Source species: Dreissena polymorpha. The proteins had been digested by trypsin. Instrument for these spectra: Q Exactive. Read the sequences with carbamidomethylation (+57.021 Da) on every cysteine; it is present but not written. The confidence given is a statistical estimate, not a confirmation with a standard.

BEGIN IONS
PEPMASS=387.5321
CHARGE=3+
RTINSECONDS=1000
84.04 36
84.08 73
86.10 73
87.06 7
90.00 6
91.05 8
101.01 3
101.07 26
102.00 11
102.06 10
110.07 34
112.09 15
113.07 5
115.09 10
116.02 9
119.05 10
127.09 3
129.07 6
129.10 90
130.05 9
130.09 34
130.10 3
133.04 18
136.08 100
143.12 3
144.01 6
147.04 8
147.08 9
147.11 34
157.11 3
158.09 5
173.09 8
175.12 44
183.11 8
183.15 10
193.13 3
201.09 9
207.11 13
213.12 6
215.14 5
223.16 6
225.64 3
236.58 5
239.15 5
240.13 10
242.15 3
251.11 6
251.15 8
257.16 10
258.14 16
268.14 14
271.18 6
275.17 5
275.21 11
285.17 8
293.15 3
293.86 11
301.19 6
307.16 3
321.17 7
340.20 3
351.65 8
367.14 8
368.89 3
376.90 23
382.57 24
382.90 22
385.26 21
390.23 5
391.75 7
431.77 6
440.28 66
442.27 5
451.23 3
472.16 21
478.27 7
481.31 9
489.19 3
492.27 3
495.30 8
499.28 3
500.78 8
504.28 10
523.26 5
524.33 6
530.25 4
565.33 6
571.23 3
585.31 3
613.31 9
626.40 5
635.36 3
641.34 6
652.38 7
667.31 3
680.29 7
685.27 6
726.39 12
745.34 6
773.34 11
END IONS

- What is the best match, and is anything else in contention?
  CGDRVNALQK, 99%

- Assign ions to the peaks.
  129.10 [y1-H2O], 86.10 [immonium L/I], 84.08 [immonium K-NH3], 84.04 [immonium Q-NH3], 130.09 [y1-NH3], 147.11 [y1], 101.07 [immonium Q], 472.16 [b4-NH3], 133.04 [a1], 258.14 [y2-NH3], 112.09 [immonium R-NH3], 773.34 [b7], 257.16 [y2-H2O], 500.78 [y9²⁺], 351.65 [b6²⁺], 87.06 [immonium N], 685.27 [b6-NH3], 236.58 [b4-NH3²⁺], 275.17 [y2], 492.27 [y9-NH3²⁺], 571.23 [b5-NH3], 489.19 [b4]

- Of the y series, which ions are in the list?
  y1, y2 and y9.